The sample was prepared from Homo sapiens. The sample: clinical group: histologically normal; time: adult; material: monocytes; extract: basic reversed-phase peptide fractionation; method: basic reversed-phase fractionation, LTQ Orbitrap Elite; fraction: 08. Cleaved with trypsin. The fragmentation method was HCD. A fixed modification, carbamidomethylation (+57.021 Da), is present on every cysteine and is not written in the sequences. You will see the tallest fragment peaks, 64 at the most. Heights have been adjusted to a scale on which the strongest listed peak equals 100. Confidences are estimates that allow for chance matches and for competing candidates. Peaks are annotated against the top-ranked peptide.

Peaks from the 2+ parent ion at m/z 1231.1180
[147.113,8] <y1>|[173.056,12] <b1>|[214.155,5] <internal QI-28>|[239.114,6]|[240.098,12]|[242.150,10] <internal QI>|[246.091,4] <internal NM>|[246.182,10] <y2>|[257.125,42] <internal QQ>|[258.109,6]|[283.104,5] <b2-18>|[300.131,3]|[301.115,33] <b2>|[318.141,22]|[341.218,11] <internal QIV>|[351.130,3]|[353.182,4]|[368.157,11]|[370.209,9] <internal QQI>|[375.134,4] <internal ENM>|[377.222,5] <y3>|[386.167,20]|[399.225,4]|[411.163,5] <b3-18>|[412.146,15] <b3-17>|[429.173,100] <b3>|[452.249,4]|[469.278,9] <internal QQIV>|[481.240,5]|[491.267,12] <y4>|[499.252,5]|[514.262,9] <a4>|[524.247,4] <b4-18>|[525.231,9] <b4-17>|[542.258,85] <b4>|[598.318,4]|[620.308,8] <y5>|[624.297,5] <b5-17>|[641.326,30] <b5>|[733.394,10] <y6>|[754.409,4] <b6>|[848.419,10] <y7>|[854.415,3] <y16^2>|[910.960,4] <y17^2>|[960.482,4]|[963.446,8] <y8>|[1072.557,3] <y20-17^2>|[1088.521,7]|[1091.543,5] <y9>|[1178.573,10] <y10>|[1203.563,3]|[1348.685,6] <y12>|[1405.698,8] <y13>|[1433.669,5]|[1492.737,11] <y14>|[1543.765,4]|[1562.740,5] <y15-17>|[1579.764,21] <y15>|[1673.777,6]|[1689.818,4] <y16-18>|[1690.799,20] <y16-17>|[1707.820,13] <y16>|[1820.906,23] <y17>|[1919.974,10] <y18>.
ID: [Carbamyl]-EQQIVIQSSGGLSKDDIENMVK
Conf.: very strong
PTMs: carbamylation on the N-terminus
Chemical formula: C102H173N29O39S
Theoretical neutral mass: 2460.2166 Da
Error: +2.0 ppm
Explained intensity: 82%
Taxon: Homo sapiens
Observed mass: 2460.221 Da
Order taken from the database: G11-L12